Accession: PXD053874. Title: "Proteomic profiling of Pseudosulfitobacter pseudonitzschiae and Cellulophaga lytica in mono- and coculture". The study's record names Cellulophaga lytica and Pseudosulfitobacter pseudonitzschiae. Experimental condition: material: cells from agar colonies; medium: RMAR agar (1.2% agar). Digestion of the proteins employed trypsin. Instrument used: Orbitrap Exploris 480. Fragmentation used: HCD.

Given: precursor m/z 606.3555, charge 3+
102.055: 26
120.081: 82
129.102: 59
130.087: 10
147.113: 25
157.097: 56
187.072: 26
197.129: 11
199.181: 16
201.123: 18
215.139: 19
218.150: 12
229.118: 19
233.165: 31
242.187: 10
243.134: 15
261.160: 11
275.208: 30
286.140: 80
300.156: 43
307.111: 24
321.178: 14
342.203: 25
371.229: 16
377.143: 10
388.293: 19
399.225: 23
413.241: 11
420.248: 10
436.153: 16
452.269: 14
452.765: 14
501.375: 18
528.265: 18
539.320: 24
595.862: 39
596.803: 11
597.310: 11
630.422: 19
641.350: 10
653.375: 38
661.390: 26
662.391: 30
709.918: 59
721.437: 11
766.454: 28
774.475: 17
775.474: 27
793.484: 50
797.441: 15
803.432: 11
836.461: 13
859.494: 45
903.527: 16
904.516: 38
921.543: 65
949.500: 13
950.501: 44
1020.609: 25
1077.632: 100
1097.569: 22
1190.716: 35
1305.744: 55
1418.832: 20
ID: VGEILDLGVQYEIIKK [almost certain]
Modifications: none; Error: +5.5 ppm; Matched intensity: 73%; Protein match: Protein RecA (recA, F0RHY0); Location: 293-308; Protein's organism: Cellulophaga lytica; Order taken from the database: none
Peak assignments:
y1	147.113
y2	275.208
y3	388.293
y4	501.375
y5	630.422
y6	793.484
y7	921.543
y8	1020.609
y9	1077.632
y9^2	539.320
y10	1190.716
y10^2	595.862
y11	1305.744
y11^2	653.375
y12	1418.832
y12^2	709.918
y13^2	766.454
y15^2	859.494
b2	157.097
b3	286.140
b4	399.225
b8	797.441
y1-NH3	130.087
y6-H2O	775.474
y7-H2O	903.527
y7-NH3	904.516
y7-H2O^2	452.269
y7-NH3^2	452.765
a2	129.102
a4	371.229
internal-GE	187.072
internal-LD-CO	201.123
internal-EI-CO	215.139
internal-LD	229.118
internal-IK	242.187
internal-EI	243.134
internal-GEI	300.156
internal-ILD	342.203
internal-GEIL	413.241
imm E	102.055